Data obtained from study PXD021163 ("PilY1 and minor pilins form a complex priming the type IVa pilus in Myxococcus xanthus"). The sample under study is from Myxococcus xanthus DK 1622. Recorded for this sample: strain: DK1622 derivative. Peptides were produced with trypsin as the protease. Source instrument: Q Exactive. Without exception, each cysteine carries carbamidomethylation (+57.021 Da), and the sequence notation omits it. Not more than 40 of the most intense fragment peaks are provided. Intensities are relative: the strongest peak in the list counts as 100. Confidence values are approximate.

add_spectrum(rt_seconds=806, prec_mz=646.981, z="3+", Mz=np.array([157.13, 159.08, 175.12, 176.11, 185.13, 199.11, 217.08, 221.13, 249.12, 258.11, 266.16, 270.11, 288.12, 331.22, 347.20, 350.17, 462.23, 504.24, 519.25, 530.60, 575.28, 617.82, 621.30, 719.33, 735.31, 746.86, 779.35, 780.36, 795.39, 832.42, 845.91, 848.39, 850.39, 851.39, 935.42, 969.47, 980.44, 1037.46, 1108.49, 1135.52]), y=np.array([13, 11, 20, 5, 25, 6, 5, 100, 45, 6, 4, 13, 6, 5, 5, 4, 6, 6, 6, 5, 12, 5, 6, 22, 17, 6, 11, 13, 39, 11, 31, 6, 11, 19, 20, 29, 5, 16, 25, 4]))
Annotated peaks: 175.12 [y1 +R], 519.25 [y4 +SQE], 719.33 [y6 +AE], 832.42 [y7 +L], 969.47 [y8 +H], 617.82 [y10 2+ +HK], 746.86 [y12 2+ +EE], 795.39 [y13 2+ +P], 530.60 [y13 3+], 845.91 [y14 2+ +T], 249.12 [b2 +TF], 350.17 [b3 +T], 221.13 [a2], 157.13 [LA-CO internal], 185.13 [LA internal], 199.11 [TP internal], 217.08 [ES internal], 258.11 [QE internal], 266.16 [HK internal], 621.30 [PEEHK internal]
Candidates:
#1 TFTPEEHKHLAESQER (99%)
Modifications: none; Molecular formula: C83H127N25O29; Calculated monoisotopic mass: 1937.9232 Da; Share of listed intensity explained: 64%; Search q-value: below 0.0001; From protein: Ferritin (MXAN_5416, Q1D1B0); Taxon: Myxococcus xanthus; Residues the ladder does not order: T1-F2, H7-K8, A11-E12, S13-E15
Likely co-fragmented peptide: ASEASLCAGDQGK (2+, m/z 647.29): 159.08 [b2], 288.12 [b3], 504.24 [y5], 575.28 [y6], 848.39 [y8], 935.42 [y9]